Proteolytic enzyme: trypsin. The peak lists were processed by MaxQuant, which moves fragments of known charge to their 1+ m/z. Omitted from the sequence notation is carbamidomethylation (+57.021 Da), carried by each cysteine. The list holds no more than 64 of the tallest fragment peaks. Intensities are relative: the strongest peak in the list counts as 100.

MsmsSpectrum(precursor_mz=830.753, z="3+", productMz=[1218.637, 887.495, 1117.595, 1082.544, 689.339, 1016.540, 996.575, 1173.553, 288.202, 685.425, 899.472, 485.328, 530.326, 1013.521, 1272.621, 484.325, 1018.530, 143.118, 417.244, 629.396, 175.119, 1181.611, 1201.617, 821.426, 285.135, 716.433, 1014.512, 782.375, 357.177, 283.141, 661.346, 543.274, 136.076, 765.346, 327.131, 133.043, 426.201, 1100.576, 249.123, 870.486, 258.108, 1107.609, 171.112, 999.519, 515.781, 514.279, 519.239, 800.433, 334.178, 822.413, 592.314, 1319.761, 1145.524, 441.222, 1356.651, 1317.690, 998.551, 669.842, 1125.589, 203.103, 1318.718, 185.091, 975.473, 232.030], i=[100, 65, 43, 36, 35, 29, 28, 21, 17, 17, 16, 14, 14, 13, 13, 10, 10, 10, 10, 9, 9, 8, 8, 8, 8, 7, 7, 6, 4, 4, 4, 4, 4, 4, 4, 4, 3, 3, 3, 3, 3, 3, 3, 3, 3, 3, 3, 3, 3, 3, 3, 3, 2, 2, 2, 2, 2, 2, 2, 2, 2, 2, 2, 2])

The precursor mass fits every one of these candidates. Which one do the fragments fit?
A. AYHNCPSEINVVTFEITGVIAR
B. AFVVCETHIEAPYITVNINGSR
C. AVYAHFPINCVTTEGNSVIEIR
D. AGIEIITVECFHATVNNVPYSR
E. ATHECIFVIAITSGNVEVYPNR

C, AVYAHFPINCVTTEGNSVIEIR.

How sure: secure
Marked peaks:
imm(C(cam)): 133.04
imm(Y): 136.08
a2: 143.12
b2: 171.11
y1: 175.12
internal TT-H2O: 185.09
internal TT: 203.10
internal HF: 285.14
y2: 288.20
b3: 334.18
y3: 417.24
y4: 530.33
y5: 629.40
a6: 661.35
b6: 689.34
y6: 716.43
y8: 887.50
b8: 899.47
y9-NH3: 999.52
b9: 1013.52
y9: 1016.54
y10-NH3: 1100.58
y10: 1117.60
b10: 1173.55
y11-NH3: 1201.62
y11: 1218.64
b11: 1272.62
y12: 1317.69
b12-NH3: 1356.65